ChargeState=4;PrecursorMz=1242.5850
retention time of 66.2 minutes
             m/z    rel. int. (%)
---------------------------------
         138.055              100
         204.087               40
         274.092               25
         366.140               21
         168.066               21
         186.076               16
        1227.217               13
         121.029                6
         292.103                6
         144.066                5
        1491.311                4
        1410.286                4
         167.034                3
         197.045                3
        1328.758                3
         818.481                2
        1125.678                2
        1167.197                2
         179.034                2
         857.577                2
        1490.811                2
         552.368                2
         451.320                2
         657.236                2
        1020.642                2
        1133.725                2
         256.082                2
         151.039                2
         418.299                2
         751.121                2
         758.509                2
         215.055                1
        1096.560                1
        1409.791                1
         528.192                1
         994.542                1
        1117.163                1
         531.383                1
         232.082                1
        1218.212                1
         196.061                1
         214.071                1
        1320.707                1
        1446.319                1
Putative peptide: (+304.21)-LLQVVYLHSNNITK(+304.21) with an N-glycan of about 2717 Da, composition not settled
Match confidence: good, 90%
Annotation: 138.06 HexNAc fragment oxonium | 144.07 HexNAc fragment oxonium | 168.07 HexNAc-2H2O oxonium | 186.08 HexNAc-H2O oxonium | 204.09 HexNAc oxonium | 274.09 NeuAc-H2O oxonium | 292.10 NeuAc oxonium | 366.14 HexHexNAc oxonium | 418.30 b1 | 451.32 y1 | 528.19 Hex2HexNAc oxonium | 531.38 b2 | 552.37 y2 | 657.24 HexHexNAcNeuAc oxonium | 758.51 b4 | 818.48 Y1^3 | 857.58 b5 | 1020.64 b6 | 1125.68 Y0^2 | 1133.73 b7 | 1227.22 Y1^2 | 1328.76 Y2^2 | 1409.79 Y3^2 | 1410.29 Y3^2 iso1 | 1490.81 Y4^2 | 1491.31 Y4^2 iso1

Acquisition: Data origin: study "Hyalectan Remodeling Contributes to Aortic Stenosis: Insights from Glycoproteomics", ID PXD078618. Taxonomy: Homo sapiens. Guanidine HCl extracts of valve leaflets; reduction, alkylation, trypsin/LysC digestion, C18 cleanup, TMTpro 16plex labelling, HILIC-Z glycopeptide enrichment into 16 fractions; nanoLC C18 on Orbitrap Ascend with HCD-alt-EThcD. Conditions of this sample: material: aortic valve leaflet; extract: guanidine HCl extract, glycopeptide enriched (HILIC-Z); multiplexed groups: control valve, noncalcified and calcified regions of diseased valve, pooled reference. The proteins were cleaved with trypsin. MS instrument: Orbitrap Ascend | fragmentation: HCD.